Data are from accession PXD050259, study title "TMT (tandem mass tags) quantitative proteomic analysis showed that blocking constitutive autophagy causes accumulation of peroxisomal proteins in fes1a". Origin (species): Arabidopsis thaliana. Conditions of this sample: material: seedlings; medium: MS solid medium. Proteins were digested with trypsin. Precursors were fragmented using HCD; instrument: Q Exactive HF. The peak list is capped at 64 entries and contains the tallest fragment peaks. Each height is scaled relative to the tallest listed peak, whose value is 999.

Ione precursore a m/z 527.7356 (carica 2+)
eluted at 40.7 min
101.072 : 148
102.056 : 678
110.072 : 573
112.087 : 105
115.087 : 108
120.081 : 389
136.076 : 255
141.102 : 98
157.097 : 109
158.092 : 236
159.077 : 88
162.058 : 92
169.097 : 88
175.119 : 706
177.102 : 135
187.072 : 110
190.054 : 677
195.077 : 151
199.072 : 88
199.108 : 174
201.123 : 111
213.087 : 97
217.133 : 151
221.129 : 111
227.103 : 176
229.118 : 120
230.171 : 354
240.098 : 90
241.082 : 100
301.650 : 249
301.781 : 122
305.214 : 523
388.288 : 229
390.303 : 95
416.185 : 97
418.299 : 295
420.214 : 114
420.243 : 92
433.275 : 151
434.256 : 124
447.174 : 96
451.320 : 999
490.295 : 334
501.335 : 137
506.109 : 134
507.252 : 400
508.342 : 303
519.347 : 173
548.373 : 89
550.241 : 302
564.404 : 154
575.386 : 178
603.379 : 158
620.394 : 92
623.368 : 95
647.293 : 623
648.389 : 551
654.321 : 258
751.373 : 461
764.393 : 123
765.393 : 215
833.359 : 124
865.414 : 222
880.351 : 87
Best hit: [+42.0106]-M[+15.9949]NPFSSGTR (near certain)
Mods: acetylation on the N-terminus and oxidation on M1
Theoretical neutral mass: 1053.4549 Da
Mass error: +1.6 ppm
Explained intensity: 25%
Neutral mass: 1053.457 Da
Explained peaks:
101.072 : 148 (none)
102.056 : 678 (none)
110.072 : 573 (none)
112.087 : 105 (immonium R-NH3)
115.087 : 108 (none)
120.081 : 389 (immonium F)
136.076 : 255 (none)
141.102 : 98 (none)
157.097 : 109 (none)
158.092 : 236 (y1-NH3)
159.077 : 88 (none)
162.058 : 92 (a1)
169.097 : 88 (none)
175.119 : 706 (y1)
177.102 : 135 (none)
187.072 : 110 (none)
190.054 : 677 (b1)
195.077 : 151 (none)
199.072 : 88 (none)
199.108 : 174 (none)
201.123 : 111 (none)
213.087 : 97 (none)
217.133 : 151 (none)
221.129 : 111 (none)
227.103 : 176 (none)
229.118 : 120 (none)
230.171 : 354 (none)
240.098 : 90 (b2-CH4SO)
241.082 : 100 (none)
301.650 : 249 (none)
301.781 : 122 (none)
305.214 : 523 (none)
388.288 : 229 (none)
390.303 : 95 (none)
416.185 : 97 (none)
418.299 : 295 (none)
420.214 : 114 (none)
420.243 : 92 (none)
433.275 : 151 (none)
434.256 : 124 (none)
447.174 : 96 (none)
451.320 : 999 (none)
490.295 : 334 (none)
501.335 : 137 (none)
506.109 : 134 (none)
507.252 : 400 (y5)
508.342 : 303 (none)
519.347 : 173 (none)
548.373 : 89 (none)
550.241 : 302 (none)
564.404 : 154 (none)
575.386 : 178 (none)
603.379 : 158 (none)
620.394 : 92 (none)
623.368 : 95 (none)
647.293 : 623 (none)
648.389 : 551 (none)
654.321 : 258 (y6)
751.373 : 461 (y7)
764.393 : 123 (none)
765.393 : 215 (none)
833.359 : 124 (none)
865.414 : 222 (y8)
880.351 : 87 (b8)